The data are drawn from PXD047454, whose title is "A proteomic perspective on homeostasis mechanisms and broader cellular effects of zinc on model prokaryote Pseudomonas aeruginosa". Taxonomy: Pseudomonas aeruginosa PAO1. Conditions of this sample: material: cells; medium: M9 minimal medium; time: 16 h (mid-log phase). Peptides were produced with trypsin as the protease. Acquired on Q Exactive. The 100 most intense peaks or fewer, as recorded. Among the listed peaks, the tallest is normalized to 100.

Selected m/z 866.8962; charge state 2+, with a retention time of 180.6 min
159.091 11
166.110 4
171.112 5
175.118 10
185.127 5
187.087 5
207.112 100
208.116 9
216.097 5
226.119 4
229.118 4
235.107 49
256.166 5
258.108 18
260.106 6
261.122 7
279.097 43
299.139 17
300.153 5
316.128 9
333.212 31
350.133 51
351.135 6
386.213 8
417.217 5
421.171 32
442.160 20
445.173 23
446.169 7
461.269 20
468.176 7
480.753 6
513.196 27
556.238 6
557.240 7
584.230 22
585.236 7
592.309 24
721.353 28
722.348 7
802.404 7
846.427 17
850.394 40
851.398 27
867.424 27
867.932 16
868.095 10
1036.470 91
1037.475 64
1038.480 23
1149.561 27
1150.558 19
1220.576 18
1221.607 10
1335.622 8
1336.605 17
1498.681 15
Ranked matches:
* AYYDAIWEEMQSVK (prob. 99%)
Mods: none
Theoretical neutral mass: 1731.7814 Da
Precursor error: -2.1 ppm
Source protein: Haem-oxygenase-associated N-terminal helices domain-containing protein (PA3518, Q9HY91)
Organism: Pseudomonas aeruginosa
Peak assignments: 207.11 = a_2 | 1036.47 = y_8 | 1037.48 = y_8 13C | 350.13 = internal YDA | 235.11 = b_2 | 279.10 = internal YD | 850.39 = y_7 | 333.21 = y_3 | 721.35 = y_6 | 513.20 = b_4 | 1149.56 = y_9 | 851.40 = y_7 13C | 592.31 = y_5 | 1038.48 = y_8 13C2 | 445.17 = internal WEE | 584.23 = b_5 | 461.27 = y_4 | 442.16 = internal YYD | 1150.56 = y_9 13C | 1498.68 = y_12 | 159.09 = imm. W | 316.13 = internal WE | 208.12 = a_2 13C | 1335.62 = y_11 | 585.24 = b_5 13C | 260.11 = internal MQ | 351.14 = internal YDA 13C | 556.24 = a_5 | 300.15 = internal DAI | 185.13 = internal AI | 216.10 = internal QS